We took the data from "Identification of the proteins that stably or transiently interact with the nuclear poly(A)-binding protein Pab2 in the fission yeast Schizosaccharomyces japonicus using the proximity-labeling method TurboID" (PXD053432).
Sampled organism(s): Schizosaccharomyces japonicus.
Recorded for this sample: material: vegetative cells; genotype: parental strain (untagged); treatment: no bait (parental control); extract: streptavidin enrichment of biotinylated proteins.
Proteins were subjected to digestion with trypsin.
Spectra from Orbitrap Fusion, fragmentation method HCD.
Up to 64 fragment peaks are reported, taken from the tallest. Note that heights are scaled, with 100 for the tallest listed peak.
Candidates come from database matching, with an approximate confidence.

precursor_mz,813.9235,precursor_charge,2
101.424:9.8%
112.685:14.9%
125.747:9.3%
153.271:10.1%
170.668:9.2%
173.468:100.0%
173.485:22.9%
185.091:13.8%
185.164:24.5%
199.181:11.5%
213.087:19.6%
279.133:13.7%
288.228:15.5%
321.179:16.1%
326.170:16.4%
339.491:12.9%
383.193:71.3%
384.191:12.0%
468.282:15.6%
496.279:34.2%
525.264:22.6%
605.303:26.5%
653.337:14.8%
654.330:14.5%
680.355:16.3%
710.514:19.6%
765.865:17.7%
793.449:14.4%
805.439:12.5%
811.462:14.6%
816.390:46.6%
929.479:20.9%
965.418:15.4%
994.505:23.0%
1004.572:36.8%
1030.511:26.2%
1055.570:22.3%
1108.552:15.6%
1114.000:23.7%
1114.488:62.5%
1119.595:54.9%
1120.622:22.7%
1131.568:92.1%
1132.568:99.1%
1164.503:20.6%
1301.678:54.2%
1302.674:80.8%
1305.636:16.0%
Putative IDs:
1) DPIGITTLYQGFSSK - 0.99
Monoisotopic mass: 1625.8301 Da
Matched intensity: 51%
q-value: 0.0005
Taxon: Schizosaccharomyces japonicus
Neutral mass: 1625.832 Da
Labelled peaks: 321.179: y3, 525.264: y5, 653.337: y6, 816.390: y7, 929.479: y8, 1030.511: y9, 1131.568: y10, 1301.678: y12, 213.087: b2, 326.170: b3, 383.193: b4, 496.279: b5, 811.462: b8, 680.355: b7-H2O, 793.449: b8-H2O, 185.091: a2, 468.282: a5, 1132.568: y10 iso1, 1302.674: y12 iso1